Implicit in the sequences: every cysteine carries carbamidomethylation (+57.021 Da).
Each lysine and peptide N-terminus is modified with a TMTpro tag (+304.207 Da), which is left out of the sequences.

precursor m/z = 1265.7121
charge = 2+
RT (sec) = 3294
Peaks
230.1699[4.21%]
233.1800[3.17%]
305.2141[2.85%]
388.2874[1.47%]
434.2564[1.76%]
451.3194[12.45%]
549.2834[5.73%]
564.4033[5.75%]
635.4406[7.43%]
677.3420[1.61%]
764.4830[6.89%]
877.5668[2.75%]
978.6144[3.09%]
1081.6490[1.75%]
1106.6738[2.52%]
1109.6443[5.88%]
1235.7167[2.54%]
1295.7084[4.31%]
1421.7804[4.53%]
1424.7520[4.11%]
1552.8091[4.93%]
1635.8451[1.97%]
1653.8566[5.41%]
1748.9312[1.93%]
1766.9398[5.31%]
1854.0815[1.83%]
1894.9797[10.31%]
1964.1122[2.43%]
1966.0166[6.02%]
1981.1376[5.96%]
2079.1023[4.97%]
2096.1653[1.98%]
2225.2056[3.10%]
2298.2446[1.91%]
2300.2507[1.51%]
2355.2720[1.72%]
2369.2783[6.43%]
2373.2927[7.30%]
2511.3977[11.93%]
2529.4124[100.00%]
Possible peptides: {"EDQKGEEQTIEALK": "almost certain, 99%"}
Formula: C91[13C]21H187N21[15N]6O37
Calculated mass: 2529.4108 Da
Backbone bonds with an ion: 12 of 13
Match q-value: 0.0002
From protein: Microtubule-associated protein (Map2, A0A8I6GHK9)
Measured neutral mass: 2529.410 Da
Order not fixed by the main ion series: G5-E6
Ion assignments:
- y1, 451.3194
- y3, 635.4406
- y4, 764.4830
- b4, 1109.6443
- y2, 564.4033
- b2, 549.2834
- b9, 1653.8566
- b10, 1766.9398
- b8, 1552.8091
- y10, 1421.7804
- b6, 1295.7084
- b7, 1424.7520
- y6, 978.6144
- cleaved tag, 305.2141
- y5, 877.5668
- y8, 1235.7167
- y7, 1106.6738
- y12-H2O, 1964.1122
- b9-H2O, 1635.8451
- b10-H2O, 1748.9312
- y11, 1854.0815
- b1, 434.2564
- a4, 1081.6490
- b3, 677.3420

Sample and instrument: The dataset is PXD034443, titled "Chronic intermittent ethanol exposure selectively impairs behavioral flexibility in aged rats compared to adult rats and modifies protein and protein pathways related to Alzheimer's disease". This one is from Rattus norvegicus. Digested with trypsin. The spectra were recorded on Q Exactive HF.